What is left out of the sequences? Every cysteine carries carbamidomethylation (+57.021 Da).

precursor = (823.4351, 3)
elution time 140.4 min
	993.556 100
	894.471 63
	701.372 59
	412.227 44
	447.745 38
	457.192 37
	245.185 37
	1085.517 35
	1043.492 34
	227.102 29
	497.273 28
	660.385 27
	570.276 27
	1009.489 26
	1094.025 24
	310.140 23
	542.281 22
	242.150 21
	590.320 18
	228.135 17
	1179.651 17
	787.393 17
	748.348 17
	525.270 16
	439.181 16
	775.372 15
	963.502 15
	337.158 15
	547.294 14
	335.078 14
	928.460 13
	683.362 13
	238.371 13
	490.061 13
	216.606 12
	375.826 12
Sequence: GHAAPILYAVWAEAGFLPETELL (confidence 90%)
Monoisotopic mass: 2467.2787 Da
Share of listed intensity explained: 60%
Backbone bonds with an ion: 9 of 22
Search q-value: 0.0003
From protein: Transketolase (Tkt, G3GUU5)
Observed mass: 2467.283 Da
Order taken from the database: G1-A4, P5-I6, A12-L17, P18-E21
What each peak is:
m/z 993.56: b10
m/z 894.47: b9
m/z 701.37: y6
m/z 412.23: b8 2+
m/z 447.75: b9 2+
m/z 457.19: internal PETE
m/z 245.19: y2
m/z 227.10: internal PE
m/z 497.27: b10 2+
m/z 660.39: b7
m/z 570.28: internal PETEL
m/z 590.32: b11 2+
m/z 1179.65: b11
m/z 337.16: b4
m/z 547.29: b6
m/z 683.36: y6-H2O

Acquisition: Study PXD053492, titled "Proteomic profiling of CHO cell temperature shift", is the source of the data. The sample is from Cricetulus griseus. Sample details: strain: CHO-K1 (monoclonal antibody producing); material: cells; medium: SFM-II; treatment: 37 °C (no shift). The protease used was trypsin. The spectra come from Orbitrap Eclipse, and fragmentation was by HCD.